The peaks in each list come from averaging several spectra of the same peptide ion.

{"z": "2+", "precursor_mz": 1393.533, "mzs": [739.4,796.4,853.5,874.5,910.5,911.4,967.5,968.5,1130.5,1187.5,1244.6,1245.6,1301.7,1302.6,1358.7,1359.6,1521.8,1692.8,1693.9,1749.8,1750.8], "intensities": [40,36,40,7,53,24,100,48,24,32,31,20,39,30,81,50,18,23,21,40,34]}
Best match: DC(+57.02)PSADGGGGYGGGGYGGGGYGGGGGGGGGC(+57.02)FK
P(correct): 90%
Mods: carbamidomethylation on C2 and carbamidomethylation on C31; Formula: C113H156N36O44S2; Calculated mass: 2785.0518 Da
Matched peaks: {"y8": 739.4, "y9": 796.4, "y10": 853.5, "b10": 874.5, "y11": 910.5, "y11 M+1": 911.4, "y12": 967.5, "y12 M+1": 968.5, "y13": 1130.5, "y14": 1187.5, "y15": 1244.6, "y15 M+1": 1245.6, "y16": 1301.7, "y16 M+1": 1302.6, "y17": 1358.7, "y17 M+1": 1359.6, "y18": 1521.8, "y21": 1692.8, "y21 M+1": 1693.9, "y22": 1749.8, "y22 M+1": 1750.8}

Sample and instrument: Sample organism: Zea mays. Peptide fragmentation: HCD. Expect fragment mass errors of up to 0.5 m/z.